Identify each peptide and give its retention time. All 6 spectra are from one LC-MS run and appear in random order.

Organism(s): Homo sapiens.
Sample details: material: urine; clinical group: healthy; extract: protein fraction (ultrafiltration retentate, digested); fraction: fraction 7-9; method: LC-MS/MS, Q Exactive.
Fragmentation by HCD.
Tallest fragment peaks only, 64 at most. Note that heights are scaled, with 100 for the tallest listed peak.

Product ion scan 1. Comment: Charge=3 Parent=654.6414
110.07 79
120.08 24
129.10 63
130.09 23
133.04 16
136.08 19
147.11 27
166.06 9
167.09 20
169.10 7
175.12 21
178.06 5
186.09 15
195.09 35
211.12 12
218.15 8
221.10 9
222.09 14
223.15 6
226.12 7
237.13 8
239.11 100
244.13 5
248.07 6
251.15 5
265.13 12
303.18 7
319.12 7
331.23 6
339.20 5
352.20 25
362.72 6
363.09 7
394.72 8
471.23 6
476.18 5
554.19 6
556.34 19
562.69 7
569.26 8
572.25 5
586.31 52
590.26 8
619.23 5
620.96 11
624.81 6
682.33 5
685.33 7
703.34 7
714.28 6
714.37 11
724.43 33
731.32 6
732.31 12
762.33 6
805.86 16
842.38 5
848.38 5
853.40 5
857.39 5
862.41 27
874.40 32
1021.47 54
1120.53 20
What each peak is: y1 +R at 175.12, y2 +Q at 303.18, y4 +PW at 586.31, y5 +Q at 714.37, y6 +C[+57.0215] at 874.40, y7 +F at 1021.47, y8 +V at 1120.53, y9 2+ +K at 624.81, y10 2+ +D at 682.33, y12 2+ +SC[+57.0215] at 805.86, y13 2+ +L at 862.41, y14 3+ +H at 620.96, b2 +TH at 239.11, b3 +L at 352.20, b7 at 842.38, b8 2+ +V at 471.23, y13-H2O 2+ at 853.40, b2-H2O at 221.10, a2 at 211.12, internal HL-CO at 223.15, internal QP at 226.12, internal DK at 244.13, internal SC[+57.0215] at 248.07, internal HL at 251.15, internal SC[+57.0215]D at 363.09, internal LSC[+57.0215]D at 476.18, immonium H at 110.07, immonium F at 120.08, immonium C(cam) at 133.04
Sequences that fit: {"THLSC[+57.0215]DKVFC[+57.0215]QPWQR": 0.99}
Eluted at 27.1 min

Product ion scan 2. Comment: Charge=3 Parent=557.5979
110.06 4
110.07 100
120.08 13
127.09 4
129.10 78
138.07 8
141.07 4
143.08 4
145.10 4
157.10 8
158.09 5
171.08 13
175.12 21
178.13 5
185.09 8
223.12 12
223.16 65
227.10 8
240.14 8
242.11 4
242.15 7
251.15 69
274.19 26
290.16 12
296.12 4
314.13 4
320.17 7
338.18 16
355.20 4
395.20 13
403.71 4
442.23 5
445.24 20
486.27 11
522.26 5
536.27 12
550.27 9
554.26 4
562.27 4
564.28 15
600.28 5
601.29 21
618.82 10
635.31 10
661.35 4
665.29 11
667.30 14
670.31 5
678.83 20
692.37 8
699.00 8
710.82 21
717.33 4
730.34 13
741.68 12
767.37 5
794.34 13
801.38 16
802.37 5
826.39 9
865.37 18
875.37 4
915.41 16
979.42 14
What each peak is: y1 +R at 175.12, y2 +V at 274.19, y4 +M[+15.9949]E at 550.27, y5 +D at 665.29, y6 +E at 794.34, y7 +A at 865.37, y8 +N at 979.42, y9 2+ +K at 554.26, y11 2+ +PE at 667.30, y12 2+ +S at 710.82, y13 2+ +L at 767.37, b2 +HL at 251.15, b3 +S at 338.18, b5 +PE at 564.28, b6 +K at 692.37, b7 2+ +N at 403.71, y1-NH3 at 158.09, y4-CH4SO at 486.27, y6-CH4SO at 730.34, y7-CH4SO at 801.38, y8-CH4SO at 915.41, y9-CH4SO 2+ at 522.26, y11-CH4SO 2+ at 635.31, y12-CH4SO 2+ at 678.83, b3-H2O at 320.17, b7-NH3 2+ at 395.20, a2 at 223.16, precursor-CH4SO 3+ at 536.27, internal SP-CO at 157.10, internal SP at 185.09, internal PE at 227.10, internal SPE-H2O at 296.12, internal SPE at 314.13, internal PEK at 355.20, internal SPEK at 442.23, immonium H at 110.07
Sequences that fit: {"HLSPEKNAEDM[+15.9949]EVR": 0.99}
Eluted at 13.7 min

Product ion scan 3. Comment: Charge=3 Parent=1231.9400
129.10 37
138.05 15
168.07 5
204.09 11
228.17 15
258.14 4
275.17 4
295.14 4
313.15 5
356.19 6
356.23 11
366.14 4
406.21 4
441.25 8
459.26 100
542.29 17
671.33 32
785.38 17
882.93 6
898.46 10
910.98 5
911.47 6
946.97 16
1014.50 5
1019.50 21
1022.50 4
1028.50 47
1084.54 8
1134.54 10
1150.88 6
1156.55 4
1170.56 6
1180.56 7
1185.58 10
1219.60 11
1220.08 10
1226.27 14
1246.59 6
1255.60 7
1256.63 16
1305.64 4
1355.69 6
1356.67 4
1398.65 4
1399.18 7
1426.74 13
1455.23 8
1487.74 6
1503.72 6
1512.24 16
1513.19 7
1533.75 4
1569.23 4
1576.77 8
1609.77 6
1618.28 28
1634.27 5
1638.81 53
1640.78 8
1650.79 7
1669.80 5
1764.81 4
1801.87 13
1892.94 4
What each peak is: y2 +QK at 275.17, y4 +PS at 459.26, y6 +PD at 671.33, y7 +N at 785.38, y8 +L at 898.46, y9 +W at 1084.54, y10 +T at 1185.58, y11 +A at 1256.63, y12 +V at 1355.69, y13 +A at 1426.74, y15 +PD at 1638.81, y16 +Y at 1801.87, y18 2+ +NK at 1022.50, y28 2+ at 1576.77, y29 2+ +D at 1634.27, y30 2+ +A at 1669.80, b2 +VK at 228.17, b3 +Q at 356.23, b5 +AD at 542.29, b12 at 1246.59, b14 +QL at 1487.74, b15 +Y at 1650.79, b16 +N at 1764.81, b16 2+ at 882.93, b17 +K at 1892.94, b17 2+ at 946.97, b18 2+ +Y at 1028.50, b20 2+ +PD at 1134.54, b22 2+ +AV at 1219.60, b24 2+ +AT at 1305.64, b26 2+ +WL at 1455.23, b27 2+ +N at 1512.24, b29 2+ +PD at 1618.28, y1-H2O at 129.10, y2-NH3 at 258.14, y4-H2O at 441.25, b18-H2O 2+ at 1019.50, b27-NH3 2+ at 1503.72, b29-NH3 2+ at 1609.77, precursor-NH3 3+ at 1226.27, internal PSQ-H2O at 295.14, internal PSQ at 313.15, internal YNK at 406.21
Sequences that fit: {"VKQADSGSSEEKQLYNKYPDAVATWLNPDPSQK": 0.99}
Eluted at 35.1 min

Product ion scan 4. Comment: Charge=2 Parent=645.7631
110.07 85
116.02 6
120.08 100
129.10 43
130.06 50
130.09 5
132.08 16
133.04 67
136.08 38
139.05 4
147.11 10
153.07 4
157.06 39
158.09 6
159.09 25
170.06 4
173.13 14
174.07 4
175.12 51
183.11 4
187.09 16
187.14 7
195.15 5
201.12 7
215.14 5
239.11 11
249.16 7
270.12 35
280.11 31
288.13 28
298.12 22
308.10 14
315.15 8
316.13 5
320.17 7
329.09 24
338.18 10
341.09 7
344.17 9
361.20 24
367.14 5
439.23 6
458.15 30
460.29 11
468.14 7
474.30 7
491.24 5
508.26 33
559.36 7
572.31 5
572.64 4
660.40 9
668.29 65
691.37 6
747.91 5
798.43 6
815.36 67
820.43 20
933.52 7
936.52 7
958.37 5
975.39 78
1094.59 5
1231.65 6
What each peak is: y1 +R at 175.12, y2 +W at 361.20, y3 +F at 508.26, y4 +C[+57.0215] at 668.29, y5 +F at 815.36, y6 +C[+57.0215] at 975.39, b2 +EW at 316.13, y1-NH3 at 158.09, y2-NH3 at 344.17, y3-NH3 at 491.24, y6-NH3 at 958.37, b2-H2O at 298.12, b3-H2O at 458.15, a2 at 288.13, internal C[+57.0215]F-CO at 280.11, internal C[+57.0215]F at 308.10, internal C[+57.0215]FC[+57.0215] at 468.14, immonium F at 120.08, immonium C(cam) at 133.04, immonium W at 159.09
Sequences that fit: {"EWC[+57.0215]FC[+57.0215]FWR": 0.99}
Eluted at 46.4 min

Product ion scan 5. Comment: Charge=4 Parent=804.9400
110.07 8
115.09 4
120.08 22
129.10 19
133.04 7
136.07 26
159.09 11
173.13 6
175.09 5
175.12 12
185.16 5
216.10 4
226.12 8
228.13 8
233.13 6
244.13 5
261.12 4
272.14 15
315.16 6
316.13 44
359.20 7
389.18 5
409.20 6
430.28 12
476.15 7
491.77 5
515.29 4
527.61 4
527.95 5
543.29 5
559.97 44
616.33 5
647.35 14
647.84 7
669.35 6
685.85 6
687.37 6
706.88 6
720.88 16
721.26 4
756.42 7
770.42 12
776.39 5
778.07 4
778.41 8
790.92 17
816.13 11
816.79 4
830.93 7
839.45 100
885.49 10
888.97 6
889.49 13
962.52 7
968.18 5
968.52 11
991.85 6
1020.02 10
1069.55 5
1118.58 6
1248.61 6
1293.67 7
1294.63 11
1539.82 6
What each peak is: y1 +R at 175.12, y4 +AAI at 430.28, y6 +AD at 616.33, y10 2+ at 543.29, y13 2+ +GVE at 685.85, y15 2+ +PI at 790.92, y15 3+ at 527.61, y16 2+ +P at 839.45, y16 3+ at 559.97, y17 2+ +V at 888.97, y18 2+ +F at 962.52, y19 2+ +D at 1020.02, y20 2+ +V at 1069.55, y22 3+ +PP at 778.07, y27 3+ at 968.18, y28 3+ +A at 991.85, b2 +DK at 244.13, b3 +A at 315.16, b8 at 885.49, b9 2+ +P at 491.77, b12 +PVD at 1293.67, b12 2+ at 647.35, b13 2+ +F at 720.88, b14 +V at 1539.82, b14 2+ at 770.42, y16-NH3 2+ at 830.93, b2-H2O at 226.12, internal PPVD at 409.20, immonium F at 120.08, y15 3+ M+1 at 527.95, y22 3+ M+1 at 778.41, y27 3+ M+1 at 968.52
Sequences that fit: {"DKAPFRGLPPVDFVPPIGVESREPADAAIR": 0.90}
Eluted at 40.4 min

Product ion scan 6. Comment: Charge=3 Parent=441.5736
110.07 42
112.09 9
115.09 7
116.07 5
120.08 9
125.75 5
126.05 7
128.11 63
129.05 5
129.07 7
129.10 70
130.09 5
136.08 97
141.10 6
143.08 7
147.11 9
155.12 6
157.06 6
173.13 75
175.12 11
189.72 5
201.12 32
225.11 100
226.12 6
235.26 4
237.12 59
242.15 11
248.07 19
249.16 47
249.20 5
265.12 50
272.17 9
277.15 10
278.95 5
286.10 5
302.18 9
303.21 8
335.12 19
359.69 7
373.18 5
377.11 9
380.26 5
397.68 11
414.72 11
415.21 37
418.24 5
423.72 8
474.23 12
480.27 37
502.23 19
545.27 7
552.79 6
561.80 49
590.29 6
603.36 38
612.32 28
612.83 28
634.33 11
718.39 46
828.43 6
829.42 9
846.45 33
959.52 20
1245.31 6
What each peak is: y1 +K at 147.11, y2 +R at 303.21, y3 +D at 418.24, y5 +GK at 603.36, y5 2+ at 302.18, y6 +N[+0.9840] at 718.39, y6 2+ at 359.69, y7 +Q at 846.45, y7 2+ at 423.72, y8 +L at 959.52, y8 2+ at 480.27, y9 2+ +Y at 561.80, y10 2+ +T at 612.32, b2 +VT at 201.12, y1-H2O at 129.10, y1-NH3 at 130.09, y7-H2O at 828.43, y7-NH3 at 829.42, y7-H2O 2+ at 414.72, y7-NH3 2+ at 415.21, y9-H2O 2+ at 552.79, a2 at 173.13, internal TY-CO at 237.12, internal LQ at 242.15, internal YL-CO at 249.16, internal TY at 265.12, internal YL at 277.15, immonium R-NH3 at 112.09, immonium Y at 136.08, y10 2+ M+1 at 612.83
Sequences that fit: {"VTYLQN[+0.9840]GKDRK": 0.99}
Eluted at 14.0 min